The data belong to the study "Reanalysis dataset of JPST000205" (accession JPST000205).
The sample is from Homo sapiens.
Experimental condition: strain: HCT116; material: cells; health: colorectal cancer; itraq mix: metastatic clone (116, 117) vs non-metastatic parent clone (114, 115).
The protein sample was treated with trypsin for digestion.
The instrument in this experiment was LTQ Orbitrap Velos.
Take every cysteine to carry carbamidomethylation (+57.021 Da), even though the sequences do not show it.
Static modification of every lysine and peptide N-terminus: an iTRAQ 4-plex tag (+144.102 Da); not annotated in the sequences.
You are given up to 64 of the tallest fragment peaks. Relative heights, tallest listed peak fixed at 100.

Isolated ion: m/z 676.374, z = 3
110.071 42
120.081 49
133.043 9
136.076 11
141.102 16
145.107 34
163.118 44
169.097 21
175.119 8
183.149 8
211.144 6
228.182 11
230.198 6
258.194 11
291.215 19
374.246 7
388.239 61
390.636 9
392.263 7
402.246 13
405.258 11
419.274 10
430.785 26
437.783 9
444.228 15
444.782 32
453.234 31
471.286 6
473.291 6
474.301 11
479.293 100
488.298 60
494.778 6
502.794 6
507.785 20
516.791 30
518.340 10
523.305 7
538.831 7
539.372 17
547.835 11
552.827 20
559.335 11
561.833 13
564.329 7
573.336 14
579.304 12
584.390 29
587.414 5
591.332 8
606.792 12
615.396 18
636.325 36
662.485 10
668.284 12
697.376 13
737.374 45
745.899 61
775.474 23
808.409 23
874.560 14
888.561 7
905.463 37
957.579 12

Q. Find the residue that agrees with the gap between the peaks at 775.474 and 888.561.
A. Difference 113.087, in line with leucine or isoleucine (L/I) (residue mass 113.084).

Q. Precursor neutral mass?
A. It is 2026.100 Da, since (m/z − 1.00728) × 3 gives that value.

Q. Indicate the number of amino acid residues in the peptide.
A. Its length is 14 residues.

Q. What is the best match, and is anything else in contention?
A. MKLNISFPATGCQK
Certainty: firm, 99%

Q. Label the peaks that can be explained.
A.
ion	m/z
b6-H2O++	479.293
b4++	388.239
b6++	488.298
imm. F	120.081
y5	737.374
y7	905.463
y4	636.325
tag ion	145.107
b5++	444.782
y7++	453.234
y6	808.409
b4	775.474
PA internal	169.097
b7-H2O++	552.827
y1	291.215
PA-CO internal	141.102
y7-H2O++	444.228
y2-NH3	402.246
b7++	561.833
y3	579.304
b6-H2O	957.579
y2	419.274
imm. C(cam)	133.043
b5	888.561

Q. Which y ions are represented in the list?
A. y1, y2, y3, y4, y5, y6 and y7.